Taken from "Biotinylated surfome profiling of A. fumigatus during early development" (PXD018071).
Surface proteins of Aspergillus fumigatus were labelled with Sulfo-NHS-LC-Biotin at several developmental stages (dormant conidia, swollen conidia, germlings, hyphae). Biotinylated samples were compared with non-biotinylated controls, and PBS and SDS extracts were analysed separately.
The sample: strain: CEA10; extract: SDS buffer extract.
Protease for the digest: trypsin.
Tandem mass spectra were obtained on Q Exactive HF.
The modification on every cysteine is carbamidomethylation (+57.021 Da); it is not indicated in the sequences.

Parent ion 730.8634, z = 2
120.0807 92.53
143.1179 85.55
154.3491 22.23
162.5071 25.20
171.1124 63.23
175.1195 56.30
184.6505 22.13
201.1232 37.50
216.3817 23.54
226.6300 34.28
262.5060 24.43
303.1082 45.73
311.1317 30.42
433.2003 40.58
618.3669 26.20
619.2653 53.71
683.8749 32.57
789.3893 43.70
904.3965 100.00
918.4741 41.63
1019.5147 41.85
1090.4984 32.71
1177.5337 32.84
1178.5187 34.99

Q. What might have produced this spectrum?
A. AVLSSVGIDADEER 0.99

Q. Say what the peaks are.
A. 143.1179 a2 | 171.1124 b2 | 175.1195 y1 | 201.1232 internal LS | 433.2003 y3 | 619.2653 y5 | 904.3965 y8 | 1090.4984 y10 | 1177.5337 y11